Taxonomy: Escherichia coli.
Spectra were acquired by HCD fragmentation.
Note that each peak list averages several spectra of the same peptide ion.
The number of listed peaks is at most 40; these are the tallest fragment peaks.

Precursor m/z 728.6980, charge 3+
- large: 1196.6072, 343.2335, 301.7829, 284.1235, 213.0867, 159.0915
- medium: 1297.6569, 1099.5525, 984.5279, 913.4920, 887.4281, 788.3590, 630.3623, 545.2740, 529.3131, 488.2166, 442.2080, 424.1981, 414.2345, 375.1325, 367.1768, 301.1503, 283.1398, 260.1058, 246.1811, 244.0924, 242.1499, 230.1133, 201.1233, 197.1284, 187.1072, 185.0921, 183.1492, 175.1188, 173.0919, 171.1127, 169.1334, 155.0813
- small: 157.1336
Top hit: ATQLMQDVTPDAWPTWPVK (0.99)
Chemical formula: C100H150N24O29S; Monoisotopic mass: 2183.0721 Da; Species: Escherichia coli; Order taken from the database: A1-T2, Q6-D7, W13-P14, V18-K19
Explained peaks:
b2-H2O+: 155.0813
Imm-W: 159.0915
PV-CO internal: 169.1334
b2+: 173.0919
PD-CO internal: 185.0921
PV internal: 197.1284
VT internal: 201.1233
PD internal: 213.0867
TQ internal: 230.1133
QL internal: 242.1499
QD internal: 244.0924
y2+: 246.1811
MQ internal: 260.1058
b3-H2O+: 283.1398
b3-NH3+: 284.1235
b3+: 301.1503
y3+: 343.2335
MQD internal: 375.1325
b4+: 414.2345
LMQD internal: 488.2166
y4+: 529.3131
b5+: 545.2740
y5+: 630.3623
b7+: 788.3590
b8+: 887.4281
y7+: 913.4920
y8+: 984.5279
y9+: 1099.5525
y10+: 1196.6072
y11+: 1297.6569